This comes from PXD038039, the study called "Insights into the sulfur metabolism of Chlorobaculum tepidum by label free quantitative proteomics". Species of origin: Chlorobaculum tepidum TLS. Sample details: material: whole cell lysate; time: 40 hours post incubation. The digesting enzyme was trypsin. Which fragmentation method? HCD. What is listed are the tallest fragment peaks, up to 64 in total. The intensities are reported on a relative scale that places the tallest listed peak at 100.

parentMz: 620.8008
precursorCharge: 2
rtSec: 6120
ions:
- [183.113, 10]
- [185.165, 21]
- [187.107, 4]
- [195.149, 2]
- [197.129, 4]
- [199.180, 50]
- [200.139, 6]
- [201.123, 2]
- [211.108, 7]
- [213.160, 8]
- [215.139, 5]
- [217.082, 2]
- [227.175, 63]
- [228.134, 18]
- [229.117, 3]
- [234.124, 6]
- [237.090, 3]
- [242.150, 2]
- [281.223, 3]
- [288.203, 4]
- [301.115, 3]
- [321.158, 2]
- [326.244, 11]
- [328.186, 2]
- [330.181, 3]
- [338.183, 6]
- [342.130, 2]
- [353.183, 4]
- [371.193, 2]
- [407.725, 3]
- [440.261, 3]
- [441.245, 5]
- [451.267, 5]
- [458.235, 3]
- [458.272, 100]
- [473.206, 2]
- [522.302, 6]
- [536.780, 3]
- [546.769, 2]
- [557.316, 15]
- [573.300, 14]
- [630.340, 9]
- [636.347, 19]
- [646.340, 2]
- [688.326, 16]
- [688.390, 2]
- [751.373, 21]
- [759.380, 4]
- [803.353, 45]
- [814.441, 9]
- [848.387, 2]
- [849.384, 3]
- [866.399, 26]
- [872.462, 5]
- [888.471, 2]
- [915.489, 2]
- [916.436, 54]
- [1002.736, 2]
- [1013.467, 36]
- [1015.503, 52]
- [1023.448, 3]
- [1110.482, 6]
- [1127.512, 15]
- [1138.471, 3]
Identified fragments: y2 = 338.18, y3 = 451.27, y4 = 522.30, y5 = 636.35, y6 = 751.37, y7 = 866.40, y8 = 1013.47, y9 = 1127.51, b2 = 228.13, y2-NH3 = 321.16, y7-H2O = 848.39, y9-NH3 = 1110.48, b2-NH3 = 211.11, b4-NH3 = 473.21, a2 = 200.14, int(DNA) = 301.12
Ranked matches:
#1 INFDDNALYR, almost certain, 99%
Mods: none | Elemental formula: C55H81N15O18 | Intensity explained: 24% | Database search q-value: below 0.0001 | Protein: Succinate--CoA ligase [ADP-forming] subunit beta (sucC, Q8KFE7) | Protein positions: 220-229 | Neutral mass: 1239.587 Da
Another precursor seems to contribute: ILVIDDDPSVR, charge 2, m/z 621.34; its peaks: b2 = 227.18, b3 = 326.24, y4 = 458.27, y5 = 573.30, y6 = 688.33, y7 = 803.35, y8 = 916.44, y9 = 1015.50